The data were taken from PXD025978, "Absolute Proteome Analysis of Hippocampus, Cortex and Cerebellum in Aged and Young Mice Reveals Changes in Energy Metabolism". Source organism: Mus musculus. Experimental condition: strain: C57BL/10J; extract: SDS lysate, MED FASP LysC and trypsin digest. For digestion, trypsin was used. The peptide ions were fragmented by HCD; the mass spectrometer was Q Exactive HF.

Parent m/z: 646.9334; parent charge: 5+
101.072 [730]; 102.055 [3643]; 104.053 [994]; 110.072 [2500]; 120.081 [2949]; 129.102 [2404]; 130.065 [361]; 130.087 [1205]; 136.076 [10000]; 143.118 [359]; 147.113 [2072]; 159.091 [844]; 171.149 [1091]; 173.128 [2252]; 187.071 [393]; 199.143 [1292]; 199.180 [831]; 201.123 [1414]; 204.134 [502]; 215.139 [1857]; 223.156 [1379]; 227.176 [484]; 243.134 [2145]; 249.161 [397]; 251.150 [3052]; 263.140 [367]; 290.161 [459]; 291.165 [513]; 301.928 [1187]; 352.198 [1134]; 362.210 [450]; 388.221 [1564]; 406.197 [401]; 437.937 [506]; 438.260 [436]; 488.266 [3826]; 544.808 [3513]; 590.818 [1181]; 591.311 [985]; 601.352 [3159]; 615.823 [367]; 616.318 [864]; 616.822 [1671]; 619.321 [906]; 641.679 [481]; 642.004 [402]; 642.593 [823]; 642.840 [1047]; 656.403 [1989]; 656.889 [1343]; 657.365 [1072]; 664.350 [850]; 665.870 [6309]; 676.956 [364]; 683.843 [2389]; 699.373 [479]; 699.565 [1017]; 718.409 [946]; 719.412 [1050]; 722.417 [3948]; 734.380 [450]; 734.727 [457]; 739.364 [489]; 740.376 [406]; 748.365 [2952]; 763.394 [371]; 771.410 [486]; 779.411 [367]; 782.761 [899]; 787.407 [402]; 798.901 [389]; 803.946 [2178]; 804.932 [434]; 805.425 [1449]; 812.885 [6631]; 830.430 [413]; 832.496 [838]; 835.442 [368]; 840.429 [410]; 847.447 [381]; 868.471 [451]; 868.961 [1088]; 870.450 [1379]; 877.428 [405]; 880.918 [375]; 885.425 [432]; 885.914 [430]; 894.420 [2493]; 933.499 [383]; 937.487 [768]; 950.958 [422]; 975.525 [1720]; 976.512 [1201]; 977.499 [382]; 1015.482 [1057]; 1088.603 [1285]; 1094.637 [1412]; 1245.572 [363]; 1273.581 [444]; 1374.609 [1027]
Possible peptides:
1. HLTPLGREFEGEEEYLEILGITREQSGK [0.99]
Elemental formula: C142H224N38O48
Theoretical neutral mass: 3229.6255 Da
Explained intensity: 66%
Backbone bonds with an ion: 16 of 27
Protein's organism: Mus musculus
Fragment matches:
- Imm-Y, 136.076
- b14++, 812.885
- y12++, 665.870
- y13++, 722.417
- y9++, 488.266
- Imm-E, 102.055
- y10++, 544.808
- y11++, 601.352
- b2, 251.150
- b13++, 748.365
- Imm-F, 120.081
- Imm-H, 110.072
- b15++, 894.420
- y1-H2O, 129.102
- b12++, 683.843
- y14++, 803.946
- LE internal, 243.134
- y1, 147.113
- LT internal, 215.139
- y9, 975.525
- y7, 805.425
- a2, 223.156
- y10, 1088.603
- y1-NH3, 130.087
- b10++, 590.818
- b3, 352.198
- y12-NH3++, 657.365
- b17++, 1015.482
- b11++, 619.321
- IL-CO internal, 199.180
- Imm-Q, 101.072
- y3, 291.165
- y2, 204.134
- b13-H2O++, 739.364
- IL internal, 227.176
- y15++, 868.471
- b15-H2O++, 885.425
- b15-NH3++, 885.914
- b16++, 950.958
- y7-H2O, 787.407
- EYL internal, 406.197
- EG internal, 187.071